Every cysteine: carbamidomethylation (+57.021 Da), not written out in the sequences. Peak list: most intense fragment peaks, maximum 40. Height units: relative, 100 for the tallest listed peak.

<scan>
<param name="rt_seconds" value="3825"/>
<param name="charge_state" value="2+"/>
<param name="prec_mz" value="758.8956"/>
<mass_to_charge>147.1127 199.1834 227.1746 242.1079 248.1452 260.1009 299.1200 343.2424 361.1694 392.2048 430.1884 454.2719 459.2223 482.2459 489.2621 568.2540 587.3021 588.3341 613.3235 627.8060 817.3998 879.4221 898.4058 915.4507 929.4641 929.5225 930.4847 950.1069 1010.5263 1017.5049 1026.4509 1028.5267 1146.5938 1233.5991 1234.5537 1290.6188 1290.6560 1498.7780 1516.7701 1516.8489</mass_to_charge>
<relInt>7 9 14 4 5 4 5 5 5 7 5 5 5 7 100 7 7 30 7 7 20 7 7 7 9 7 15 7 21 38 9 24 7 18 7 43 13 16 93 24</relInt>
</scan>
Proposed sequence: LLGSESLNDVPGSTK
Reliability: 0.99
Mass error: -0.9 ppm | Intensity explained: 56% | Cleavages seen: 8 of 14 | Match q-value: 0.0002 | Protein: Chloride intracellular channel exc-4 (D915_000713, A0A4E0RNG6) | Location: 190-204 | Precursor neutral mass: 1515.777 Da
Fragment matches: 147.1127 y1; 489.2621 y5; 588.3341 y6; 817.3998 y8; 930.4847 y9; 1017.5049 y10; 1233.5991 y12; 1290.6188 y13; 227.1746 b2; 587.3021 b6; 929.4641 b9; 1028.5267 b10; 1010.5263 b10-H2O; 199.1834 a2

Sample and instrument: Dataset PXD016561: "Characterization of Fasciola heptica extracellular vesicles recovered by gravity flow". Sample: Fasciola hepatica. Proteins were cut into peptides with trypsin.